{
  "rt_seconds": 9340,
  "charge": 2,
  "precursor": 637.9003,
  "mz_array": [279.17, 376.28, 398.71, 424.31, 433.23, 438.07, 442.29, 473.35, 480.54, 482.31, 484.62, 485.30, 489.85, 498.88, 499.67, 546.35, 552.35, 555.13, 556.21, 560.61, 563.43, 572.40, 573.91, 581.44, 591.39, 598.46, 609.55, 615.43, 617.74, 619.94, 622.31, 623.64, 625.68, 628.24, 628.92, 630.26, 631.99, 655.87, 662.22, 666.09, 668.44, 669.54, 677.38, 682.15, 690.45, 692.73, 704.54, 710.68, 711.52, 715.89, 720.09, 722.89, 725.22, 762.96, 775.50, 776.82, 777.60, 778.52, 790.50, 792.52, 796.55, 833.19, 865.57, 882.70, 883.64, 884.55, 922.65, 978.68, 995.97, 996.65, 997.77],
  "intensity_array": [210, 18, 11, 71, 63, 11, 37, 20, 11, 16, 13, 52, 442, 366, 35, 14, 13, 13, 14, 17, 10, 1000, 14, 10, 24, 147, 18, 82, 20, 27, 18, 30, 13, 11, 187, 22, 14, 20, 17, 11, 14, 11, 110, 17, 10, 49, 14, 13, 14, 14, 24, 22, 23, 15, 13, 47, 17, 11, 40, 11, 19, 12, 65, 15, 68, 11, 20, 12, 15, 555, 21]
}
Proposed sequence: (tmt)-AAILPTSIFL
Match confidence: high, 99%
Elemental formula: C59[13C]4H104N11[15N]O15 | Calculated mass: 1273.7849 Da | Share of listed intensity explained: 33% | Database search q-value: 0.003 | Protein match: Protein arginine N-methyltransferase 5 (PRMT5, O14744) | Precursor neutral mass: 1273.786 Da
Assignments: y2 (279.17), b3 (485.30), b4 (598.46), p-H2O(2+) (628.92), y6 (677.38), y7 (790.50), b7-H2O (865.57), b7 (883.64), b7 13C (884.55), b8 (996.65), b8 13C (997.77)

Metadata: Sample species: Homo sapiens. Sample conditions: fraction: 5. The proteins underwent trypsin digestion. Instrument = Orbitrap Fusion Lumos; fragmentation = CID. The fragment scans are low resolution (about ±0.5 m/z).